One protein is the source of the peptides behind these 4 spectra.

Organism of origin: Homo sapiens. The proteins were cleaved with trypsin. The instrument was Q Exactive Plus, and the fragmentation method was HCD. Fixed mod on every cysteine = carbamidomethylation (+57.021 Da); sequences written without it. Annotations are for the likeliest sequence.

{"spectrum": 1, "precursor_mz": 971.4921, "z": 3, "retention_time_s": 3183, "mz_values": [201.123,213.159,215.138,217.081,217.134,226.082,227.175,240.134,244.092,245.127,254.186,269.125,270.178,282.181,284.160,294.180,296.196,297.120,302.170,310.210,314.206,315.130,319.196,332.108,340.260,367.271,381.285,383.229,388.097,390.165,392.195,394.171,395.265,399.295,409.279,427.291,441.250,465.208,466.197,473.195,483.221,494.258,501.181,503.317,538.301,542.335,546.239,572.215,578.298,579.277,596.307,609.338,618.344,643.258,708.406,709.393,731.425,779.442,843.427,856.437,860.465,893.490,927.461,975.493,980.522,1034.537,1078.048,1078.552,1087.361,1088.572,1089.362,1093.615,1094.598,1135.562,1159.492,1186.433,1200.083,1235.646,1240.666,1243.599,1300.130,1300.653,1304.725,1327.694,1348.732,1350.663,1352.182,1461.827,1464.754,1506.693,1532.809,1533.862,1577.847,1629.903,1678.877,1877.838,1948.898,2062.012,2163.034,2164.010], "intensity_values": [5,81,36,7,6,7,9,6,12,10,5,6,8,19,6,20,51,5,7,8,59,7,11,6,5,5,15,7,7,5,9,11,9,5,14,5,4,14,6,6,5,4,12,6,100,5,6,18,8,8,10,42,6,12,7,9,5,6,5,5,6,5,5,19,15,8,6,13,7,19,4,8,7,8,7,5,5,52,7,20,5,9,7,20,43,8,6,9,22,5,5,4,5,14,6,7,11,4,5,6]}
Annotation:
294.180  y2
441.250  y3
538.301  y4
609.338  y5
708.406  y6
779.442  y7
893.490  y8
980.522  y9
1093.615  y10
1240.666  y11
1327.694  y12
1464.754  y13
1577.847  y14
1678.877  y15
1034.537  y18++
1078.048  y19++
1135.562  y20++
1200.083  y21++
1243.599  y22++
1300.130  y23++
1350.663  y24++
213.159  b2
314.206  b3
427.291  b4
296.196  b3-H2O
409.279  b4-H2O
399.295  a4
201.123  internal-LS
215.138  internal-LT
217.081  internal-SE
217.134  internal-PF-CO
245.127  internal-PF
284.160  internal-TLS-H2O
302.170  internal-TLS
332.108  internal-SED
390.165  internal-PYE
392.195  internal-PFF
1078.552  y19++ M+1
Putative peptide: VLTLSEDSPYETLHSFISNAVAPFFK (0.99)

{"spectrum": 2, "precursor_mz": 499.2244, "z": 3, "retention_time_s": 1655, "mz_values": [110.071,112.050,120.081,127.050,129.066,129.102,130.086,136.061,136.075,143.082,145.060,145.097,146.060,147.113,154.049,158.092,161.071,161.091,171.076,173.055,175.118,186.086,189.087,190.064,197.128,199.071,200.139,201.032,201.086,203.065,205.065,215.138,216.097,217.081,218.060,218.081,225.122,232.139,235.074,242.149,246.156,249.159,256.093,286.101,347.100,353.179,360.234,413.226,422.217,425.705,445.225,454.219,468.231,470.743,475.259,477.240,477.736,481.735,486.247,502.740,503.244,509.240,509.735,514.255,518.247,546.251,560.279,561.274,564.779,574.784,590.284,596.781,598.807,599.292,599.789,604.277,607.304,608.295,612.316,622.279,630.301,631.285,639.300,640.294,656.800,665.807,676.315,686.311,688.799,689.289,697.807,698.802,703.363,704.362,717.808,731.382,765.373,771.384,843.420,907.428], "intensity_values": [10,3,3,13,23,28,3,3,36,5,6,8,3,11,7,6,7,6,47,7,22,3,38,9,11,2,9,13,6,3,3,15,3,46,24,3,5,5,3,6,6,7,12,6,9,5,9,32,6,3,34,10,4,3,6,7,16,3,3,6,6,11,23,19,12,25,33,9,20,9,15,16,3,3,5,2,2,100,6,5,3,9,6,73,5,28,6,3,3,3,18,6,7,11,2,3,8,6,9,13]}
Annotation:
175.118  y1
676.315  y5
445.225  y7++
502.740  y8++
546.251  y9++
596.781  y10++
640.294  y11++
697.807  y12++
217.081  b2
158.092  y1-NH3
413.226  y7-CH4SO++
470.743  y8-CH4SO++
514.255  y9-CH4SO++
564.779  y10-CH4SO++
608.295  y11-CH4SO++
631.285  y11-H2O++
665.807  y12-CH4SO++
688.799  y12-H2O++
689.289  y12-NH3++
199.071  b2-H2O
286.101  b3-H2O
189.087  a2
503.244  y8++ M+1
Putative peptide: TDSTSDGRPAWM(ox)R (0.99)

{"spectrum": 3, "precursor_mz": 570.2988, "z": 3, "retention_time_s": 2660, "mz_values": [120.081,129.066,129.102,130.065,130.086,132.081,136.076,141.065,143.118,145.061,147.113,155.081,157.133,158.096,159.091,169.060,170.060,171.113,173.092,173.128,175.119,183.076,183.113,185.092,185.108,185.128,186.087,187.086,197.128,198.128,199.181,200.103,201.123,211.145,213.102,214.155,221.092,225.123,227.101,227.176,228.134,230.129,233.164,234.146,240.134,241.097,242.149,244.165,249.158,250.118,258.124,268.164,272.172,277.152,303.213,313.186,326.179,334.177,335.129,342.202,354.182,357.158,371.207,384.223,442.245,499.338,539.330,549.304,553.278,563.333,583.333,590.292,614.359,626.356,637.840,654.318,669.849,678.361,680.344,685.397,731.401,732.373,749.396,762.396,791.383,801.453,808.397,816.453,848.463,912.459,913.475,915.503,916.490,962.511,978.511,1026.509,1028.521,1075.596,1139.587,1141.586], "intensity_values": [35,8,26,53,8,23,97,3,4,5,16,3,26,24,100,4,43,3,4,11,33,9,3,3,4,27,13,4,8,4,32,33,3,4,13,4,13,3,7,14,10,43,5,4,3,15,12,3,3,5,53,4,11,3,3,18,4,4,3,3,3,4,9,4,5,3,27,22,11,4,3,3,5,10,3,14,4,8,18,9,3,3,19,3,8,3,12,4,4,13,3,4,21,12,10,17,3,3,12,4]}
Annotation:
175.119  y1
303.213  y2
563.333  y4
678.361  y5
749.396  y6
912.459  y7
1026.509  y8
1139.587  y9
669.849  y11++
258.124  b2
371.207  b3
442.245  b4
499.338  y4-CH4SO
614.359  y5-CH4SO
685.397  y6-CH4SO
732.373  y6-NH3
848.463  y7-CH4SO
962.511  y8-CH4SO
553.278  b5-NH3
230.129  a2
313.186  internal-IAQ
384.223  internal-AIAQ
136.076  Y immonium
159.091  W immonium
Putative peptide: WAIAQLNYADM(ox)LKR (0.99)

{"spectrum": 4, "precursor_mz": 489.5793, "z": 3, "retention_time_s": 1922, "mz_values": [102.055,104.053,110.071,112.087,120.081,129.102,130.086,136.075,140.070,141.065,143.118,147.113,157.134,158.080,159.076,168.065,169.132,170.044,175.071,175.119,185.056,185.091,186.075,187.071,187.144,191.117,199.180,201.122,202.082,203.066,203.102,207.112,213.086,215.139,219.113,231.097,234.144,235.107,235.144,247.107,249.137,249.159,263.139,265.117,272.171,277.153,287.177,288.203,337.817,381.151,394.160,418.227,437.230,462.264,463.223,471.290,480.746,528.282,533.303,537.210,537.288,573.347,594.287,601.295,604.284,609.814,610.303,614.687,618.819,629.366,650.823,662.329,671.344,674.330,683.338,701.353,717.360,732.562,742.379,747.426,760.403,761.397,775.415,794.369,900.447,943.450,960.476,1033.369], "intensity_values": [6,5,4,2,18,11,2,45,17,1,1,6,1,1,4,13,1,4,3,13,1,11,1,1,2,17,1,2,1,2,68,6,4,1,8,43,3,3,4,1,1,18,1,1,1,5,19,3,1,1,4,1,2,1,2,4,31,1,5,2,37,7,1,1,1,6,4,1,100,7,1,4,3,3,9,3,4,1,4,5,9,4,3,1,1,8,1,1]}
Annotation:
175.119  y1
288.203  y2
573.347  y4
287.177  y4++
437.230  y7++
960.476  y8
480.746  y8++
537.288  y9++
618.819  y10++
683.338  y11++
231.097  b2
394.160  b3
671.344  y5-NH3
742.379  y6-NH3
943.450  y8-NH3
528.282  y9-H2O++
609.814  y10-H2O++
610.303  y10-NH3++
674.330  y11-H2O++
213.086  b2-H2O
203.102  a2
159.076  internal-AD-CO
187.071  internal-AD
201.122  internal-LS
202.082  internal-SN
249.159  internal-YL-CO
277.153  internal-YL
102.055  E immonium
112.087  R-NH3 immonium
136.075  Y immonium
Putative peptide: TEYLSNADERLR (0.99)

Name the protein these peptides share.
Cytoplasmic dynein 1 heavy chain 1 (DYNC1H1, Q14204).